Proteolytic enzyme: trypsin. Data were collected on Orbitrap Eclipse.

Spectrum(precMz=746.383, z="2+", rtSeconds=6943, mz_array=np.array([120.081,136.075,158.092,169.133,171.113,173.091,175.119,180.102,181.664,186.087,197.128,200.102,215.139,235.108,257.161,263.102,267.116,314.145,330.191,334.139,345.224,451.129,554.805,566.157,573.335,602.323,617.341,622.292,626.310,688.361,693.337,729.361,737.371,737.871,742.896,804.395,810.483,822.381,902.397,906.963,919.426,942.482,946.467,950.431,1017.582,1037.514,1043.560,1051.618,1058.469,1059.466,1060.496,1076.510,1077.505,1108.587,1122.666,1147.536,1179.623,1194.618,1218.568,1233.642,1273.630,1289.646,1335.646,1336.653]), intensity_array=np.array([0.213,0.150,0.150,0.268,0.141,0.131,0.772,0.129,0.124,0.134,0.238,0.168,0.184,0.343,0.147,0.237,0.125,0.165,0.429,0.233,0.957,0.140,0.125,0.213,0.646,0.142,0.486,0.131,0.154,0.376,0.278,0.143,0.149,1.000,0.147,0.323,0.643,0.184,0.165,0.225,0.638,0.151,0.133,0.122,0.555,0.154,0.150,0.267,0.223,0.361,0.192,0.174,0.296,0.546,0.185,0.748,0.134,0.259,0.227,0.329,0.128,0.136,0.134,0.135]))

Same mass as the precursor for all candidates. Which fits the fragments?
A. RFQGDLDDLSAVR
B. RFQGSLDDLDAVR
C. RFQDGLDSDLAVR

B, peptide RFQGSLDDLDAVR. Per candidate, the matched b and y ions number 6 for A, 9 for B and 7 for C.

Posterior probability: 99%
Annotated peaks:
120.081,imm(F)
158.092,y1-NH3
175.119,y1
257.161,y2-NH3
345.224,y3
573.335,y5
688.361,y6
737.371,precursor-H2O++
737.871,precursor-NH3++
804.395,b7
902.397,b8-NH3
919.426,b8
1147.536,b10
1218.568,b11
1335.646,y12
1336.653,y12 M+1